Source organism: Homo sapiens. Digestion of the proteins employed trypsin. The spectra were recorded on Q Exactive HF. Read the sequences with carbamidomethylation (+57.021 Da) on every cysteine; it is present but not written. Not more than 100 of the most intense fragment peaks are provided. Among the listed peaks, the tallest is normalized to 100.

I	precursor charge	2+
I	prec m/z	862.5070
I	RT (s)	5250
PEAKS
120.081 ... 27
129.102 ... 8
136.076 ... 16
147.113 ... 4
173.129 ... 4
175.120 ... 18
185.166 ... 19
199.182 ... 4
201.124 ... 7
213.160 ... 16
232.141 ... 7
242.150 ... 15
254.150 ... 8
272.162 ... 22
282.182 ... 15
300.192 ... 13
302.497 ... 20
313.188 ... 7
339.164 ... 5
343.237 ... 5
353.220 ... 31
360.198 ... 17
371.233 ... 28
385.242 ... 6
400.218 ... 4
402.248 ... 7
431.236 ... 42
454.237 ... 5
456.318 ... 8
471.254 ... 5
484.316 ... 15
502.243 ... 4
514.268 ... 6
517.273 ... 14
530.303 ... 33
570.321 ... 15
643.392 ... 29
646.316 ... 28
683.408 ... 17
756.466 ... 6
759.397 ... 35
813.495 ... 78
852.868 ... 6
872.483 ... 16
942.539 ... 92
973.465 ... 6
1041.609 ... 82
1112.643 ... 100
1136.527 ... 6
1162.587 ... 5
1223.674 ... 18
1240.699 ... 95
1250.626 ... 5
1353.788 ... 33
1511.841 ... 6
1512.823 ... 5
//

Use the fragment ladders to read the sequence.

In neutral form, the 2+ precursor at m/z 862.5070 has a mass of 1722.999 Da.

Reading from the C-terminal end, the y series starts at water plus a proton (19.018):
y1 175.120: +156.102 = R
y2 232.141: +57.021 = G
y3 360.198: +128.057 = Q
y4 431.236: +71.038 = A
y5 530.303: +99.067 = V
y6 643.392: +113.089 = L/I
y7 756.466: +113.074 = L/I
y8 813.495: +57.029 = G
y9 942.539: +129.044 = perhaps E
y10 1041.609: +99.070 = V
y11 1112.643: +71.034 = A
y12 1240.699: +128.056 = Q
y13 1353.788: +113.089 = L/I
y15 1511.841: +158.053 = a gap that fits A + S, or G + T (order open)
MH+ - last y ion: 212.17 = a gap that fits L/I + V (order open)

Take a proton (1.007) as the start and read the b series from the N-terminus:
b2 213.160: +212.153 = a gap that fits L/I + V (order open)
b3 300.192: +87.032 = S
b4 371.233: +71.041 = A
b5 484.316: +113.083 = L/I
b7 683.408: +199.092 = a gap that fits A + Q (order open)

Partial sequence: [212.153 Da]SALQAV[129.044 Da]GLLVAQGR. Each L may be isoleucine.

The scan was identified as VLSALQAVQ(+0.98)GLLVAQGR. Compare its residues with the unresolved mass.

The gap of 212.153 is VL, calculated 212.152.
The gap of 129.044 is Q(+0.98), calculated 129.043.
Whole peptide: calculated 1722.999 Da, measured 1722.999.

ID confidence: 99%
Fragment assignments: 175.120 y1, 232.141 y2, 360.198 y3, 431.236 y4, 530.303 y5, 643.392 y6, 756.466 y7, 813.495 y8, 942.539 y9, 1041.609 y10, 1112.643 y11, 1240.699 y12, 1353.788 y13, 1511.841 y15, 213.160 b2, 300.192 b3, 371.233 b4, 484.316 b5, 683.408 b7, 1223.674 y12-NH3, 282.182 b3-H2O, 353.220 b4-H2O, 185.166 a2, 343.237 a4, 456.318 a5, 173.129 int LS-CO, 201.124 int LS, 242.150 int LQ, 254.150 int LSA-H2O, 272.162 int LSA, 313.188 int ALQ, 385.242 int LSAL, 400.218 int SALQ